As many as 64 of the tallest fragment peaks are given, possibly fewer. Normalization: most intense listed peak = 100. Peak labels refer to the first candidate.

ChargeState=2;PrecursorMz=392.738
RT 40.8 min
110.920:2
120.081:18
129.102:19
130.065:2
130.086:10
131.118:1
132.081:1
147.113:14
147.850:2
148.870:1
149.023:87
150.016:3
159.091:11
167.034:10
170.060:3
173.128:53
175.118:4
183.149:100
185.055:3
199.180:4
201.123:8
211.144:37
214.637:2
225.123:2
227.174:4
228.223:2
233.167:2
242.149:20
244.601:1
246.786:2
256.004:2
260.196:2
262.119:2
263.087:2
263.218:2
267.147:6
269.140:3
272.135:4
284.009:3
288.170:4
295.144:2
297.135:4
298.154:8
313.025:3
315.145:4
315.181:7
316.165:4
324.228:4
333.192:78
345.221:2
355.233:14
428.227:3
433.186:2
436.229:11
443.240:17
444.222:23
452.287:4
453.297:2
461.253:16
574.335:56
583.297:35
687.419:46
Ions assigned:
147.113,y1 +K
333.192,y2 +W
461.253,y3 +Q
574.335,y4 +I
687.419,y5 +L
211.144,b2 +PL
324.228,b3 +I
452.287,b4 +Q
129.102,y1-H2O
130.086,y1-NH3
315.181,y2-H2O
316.165,y2-NH3
443.240,y3-H2O
444.222,y3-NH3
183.149,a2
199.180,internal LI-CO
227.174,internal LI
242.149,internal IQ
315.145,internal QW
355.233,internal LIQ
428.227,internal IQW
159.091,immonium W
Interpretation: PLIQWK, probability 0.99
Mods: none | Theoretical neutral mass: 783.4643 Da | Protein: Inactive tyrosine-protein kinase 7 (PTK7, Q13308) | Protein's organism: Homo sapiens | Precursor neutral mass: 783.461 Da | Stretches of unproven order: none

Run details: organism=Homo sapiens. Proteins were subjected to digestion with trypsin. The technique used to fragment the peptides was HCD.